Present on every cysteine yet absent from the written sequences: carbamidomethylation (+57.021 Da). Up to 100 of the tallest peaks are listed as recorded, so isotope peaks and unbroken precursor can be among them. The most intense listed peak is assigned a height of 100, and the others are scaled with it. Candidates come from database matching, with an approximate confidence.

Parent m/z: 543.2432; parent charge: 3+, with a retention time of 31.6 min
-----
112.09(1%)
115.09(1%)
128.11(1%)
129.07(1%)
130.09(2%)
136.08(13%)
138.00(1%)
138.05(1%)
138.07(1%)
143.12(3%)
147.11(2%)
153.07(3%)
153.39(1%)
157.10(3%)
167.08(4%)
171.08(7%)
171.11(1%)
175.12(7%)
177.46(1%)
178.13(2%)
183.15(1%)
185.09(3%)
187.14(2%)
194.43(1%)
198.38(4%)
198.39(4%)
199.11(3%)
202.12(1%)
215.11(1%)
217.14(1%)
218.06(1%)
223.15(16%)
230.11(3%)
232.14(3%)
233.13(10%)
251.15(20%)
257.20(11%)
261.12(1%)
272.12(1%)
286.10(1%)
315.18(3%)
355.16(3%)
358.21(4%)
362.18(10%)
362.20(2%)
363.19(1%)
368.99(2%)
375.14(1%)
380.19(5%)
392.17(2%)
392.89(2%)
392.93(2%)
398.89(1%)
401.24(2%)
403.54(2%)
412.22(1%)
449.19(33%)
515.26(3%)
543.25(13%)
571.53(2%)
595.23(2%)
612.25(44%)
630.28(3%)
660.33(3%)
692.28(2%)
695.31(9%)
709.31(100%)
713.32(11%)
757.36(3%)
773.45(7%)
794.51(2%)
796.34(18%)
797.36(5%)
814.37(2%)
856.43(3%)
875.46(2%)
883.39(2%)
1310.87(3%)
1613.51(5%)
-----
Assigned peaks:
- imm. R-NH3, 112.09
- imm. Y, 136.08
- internal SP-CO, 157.10
- internal SP-H2O, 167.08
- y(1), 175.12
- internal SP, 185.09
- y(2)-NH3, 215.11
- internal GC, 218.06
- a(2), 223.15
- y(2), 232.14
- internal PY-CO, 233.13
- b(2), 251.15
- internal PY, 261.12
- y(6)^2, 355.16
- b(3)-H2O, 362.18
- b(3)-H2O isotope, 363.19
- y(3)-NH3, 375.14
- b(3), 380.19
- y(3), 392.17
- y(4), 449.19
- y(5)-NH3, 595.23
- y(5), 612.25
- b(5), 630.28
- y(6)-NH3, 692.28
- y(6), 709.31
- b(6)-H2O, 713.32
- y(7), 796.34
- b(7)-H2O, 814.37
Proposed peptide: HIEYSTTSPYGCGR
Chance of being right: 99%
Other contenders: -
Molecular formula: C69H102N20O24S
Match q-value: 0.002
Species: Schistosoma mansoni
Residues whose order the peaks leave open: H1-I2, Y4-S5

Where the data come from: In terms of species, the sample is from Schistosoma mansoni. Recorded for this sample: material: esophageal fragment of adult worm; time: adult, 45 days after mouse infection. The digesting enzyme was trypsin. The spectra were recorded on Q Exactive HF.